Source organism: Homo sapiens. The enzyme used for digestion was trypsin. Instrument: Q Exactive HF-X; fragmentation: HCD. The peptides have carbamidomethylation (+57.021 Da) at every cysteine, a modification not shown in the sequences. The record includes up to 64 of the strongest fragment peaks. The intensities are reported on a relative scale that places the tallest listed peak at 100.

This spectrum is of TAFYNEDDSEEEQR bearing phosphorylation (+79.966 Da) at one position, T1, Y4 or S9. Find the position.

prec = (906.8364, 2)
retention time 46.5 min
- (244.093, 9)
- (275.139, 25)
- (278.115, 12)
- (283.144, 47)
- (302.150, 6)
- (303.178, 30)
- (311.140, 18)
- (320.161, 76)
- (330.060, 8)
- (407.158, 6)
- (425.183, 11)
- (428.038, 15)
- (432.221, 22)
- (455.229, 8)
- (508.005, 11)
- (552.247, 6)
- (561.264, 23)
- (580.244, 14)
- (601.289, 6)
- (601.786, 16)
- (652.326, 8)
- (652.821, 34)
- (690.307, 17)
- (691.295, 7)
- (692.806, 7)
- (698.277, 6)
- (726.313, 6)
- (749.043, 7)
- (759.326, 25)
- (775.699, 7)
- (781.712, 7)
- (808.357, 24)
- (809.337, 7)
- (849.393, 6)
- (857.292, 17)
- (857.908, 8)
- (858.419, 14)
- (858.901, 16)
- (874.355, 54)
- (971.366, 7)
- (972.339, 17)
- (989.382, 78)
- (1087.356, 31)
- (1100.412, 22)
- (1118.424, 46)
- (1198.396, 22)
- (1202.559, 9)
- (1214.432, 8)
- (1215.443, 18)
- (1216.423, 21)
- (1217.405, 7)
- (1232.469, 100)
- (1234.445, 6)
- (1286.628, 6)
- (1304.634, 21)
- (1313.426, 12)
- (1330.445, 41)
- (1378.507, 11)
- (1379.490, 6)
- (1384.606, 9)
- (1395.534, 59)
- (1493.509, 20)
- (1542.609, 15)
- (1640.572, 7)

y_7 at 972.339, y_8 at 1087.356 and y_10 at 1330.445: consistent with S9, not with Y4. Compatible with b_3 at 320.161, y_8 at 1087.356 and y_10 at 1330.445: S9. Not compatible: T1. The modified residue is S9: TAFYNEDDS(+79.97)EEEQR.

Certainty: 0.99
Peak assignments:
244.093 → int(NE)
278.115 → int(YN)
283.144 → int(FY-CO)
302.150 → b_3-H2O
303.178 → y_2
311.140 → int(FY)
320.161 → b_3
407.158 → int(YNE)
425.183 → int(FYN)
432.221 → y_3
561.264 → y_4
580.244 → b_5-NH3
690.307 → y_5
698.277 → y_11-H3PO4 2+
726.313 → b_6
759.326 → y_6-H3PO4
874.355 → y_7-H3PO4
972.339 → y_7
989.382 → y_8-H3PO4
1087.356 → y_8
1118.424 → y_9-H3PO4
1198.396 → y_9-H2O
1232.469 → y_10-H3PO4
1313.426 → y_10-NH3
1330.445 → y_10
1395.534 → y_11-H3PO4
1493.509 → y_11
1542.609 → y_12-H3PO4
1640.572 → y_12